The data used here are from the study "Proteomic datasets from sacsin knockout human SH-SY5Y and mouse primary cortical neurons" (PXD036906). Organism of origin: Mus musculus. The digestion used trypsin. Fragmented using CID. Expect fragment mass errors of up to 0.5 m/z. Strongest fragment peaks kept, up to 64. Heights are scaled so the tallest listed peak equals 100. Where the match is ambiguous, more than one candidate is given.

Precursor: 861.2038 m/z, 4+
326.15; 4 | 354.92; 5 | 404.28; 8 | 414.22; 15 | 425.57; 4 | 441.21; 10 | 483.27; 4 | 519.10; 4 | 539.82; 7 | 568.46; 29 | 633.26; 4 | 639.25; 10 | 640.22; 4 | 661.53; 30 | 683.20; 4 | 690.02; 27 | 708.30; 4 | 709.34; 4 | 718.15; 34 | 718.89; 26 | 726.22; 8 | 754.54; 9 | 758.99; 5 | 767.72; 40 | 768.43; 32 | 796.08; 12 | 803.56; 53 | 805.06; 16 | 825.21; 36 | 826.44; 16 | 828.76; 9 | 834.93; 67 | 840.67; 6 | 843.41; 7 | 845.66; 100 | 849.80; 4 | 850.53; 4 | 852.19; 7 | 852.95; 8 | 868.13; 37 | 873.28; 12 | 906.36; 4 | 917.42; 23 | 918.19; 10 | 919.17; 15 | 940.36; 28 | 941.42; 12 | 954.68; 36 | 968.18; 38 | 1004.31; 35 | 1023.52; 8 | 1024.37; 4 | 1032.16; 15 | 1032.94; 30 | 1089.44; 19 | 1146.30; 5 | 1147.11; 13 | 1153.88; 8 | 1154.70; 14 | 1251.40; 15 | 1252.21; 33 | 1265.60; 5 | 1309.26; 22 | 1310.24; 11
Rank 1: [TMT6plex]-ALPQSVDPLDIETVEAVNWGLDSYSHK[TMT6plex]
Reliability: 0.99
Other candidates: -
Modifications: a TMT 6/10/11-plex tag on the N-terminus and a TMT 6/10/11-plex tag on K27 | Matched intensity: 63% | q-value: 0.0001 | From protein: FHF complex subunit HOOK interacting protein 2A (Fhip2a, Q8CDM8) | Protein positions: 319-345 | Species: Mus musculus | Measured neutral mass: 3440.786 Da | Order not fixed by the main ion series: A1-L2, P3-Q4, P8-D10, L21-D22, S23-K27
Identified fragments: [(850.53, "y5"), (539.82, "y7^2"), (568.46, "y8^2"), (661.53, "y9^2"), (803.56, "y12^2"), (868.13, "y13^2"), (917.42, "y14^2"), (968.18, "y15^2"), (1032.94, "y16^2"), (1089.44, "y17^2"), (834.93, "y20^3"), (1309.26, "y21^2"), (873.28, "y21^3"), (906.36, "y22^3"), (414.22, "b2"), (639.25, "b4"), (940.36, "b7"), (1265.60, "b10"), (690.02, "b11^2"), (754.54, "b12^2"), (805.06, "b13^2"), (919.17, "b15^2"), (954.68, "b16^2"), (1004.31, "b17^2"), (1023.52, "y16-H2O^2"), (708.30, "b5-H2O"), (796.08, "b13-H2O^2"), (845.66, "b14-H2O^2"), (640.22, "b4+i"), (941.42, "b7+i")]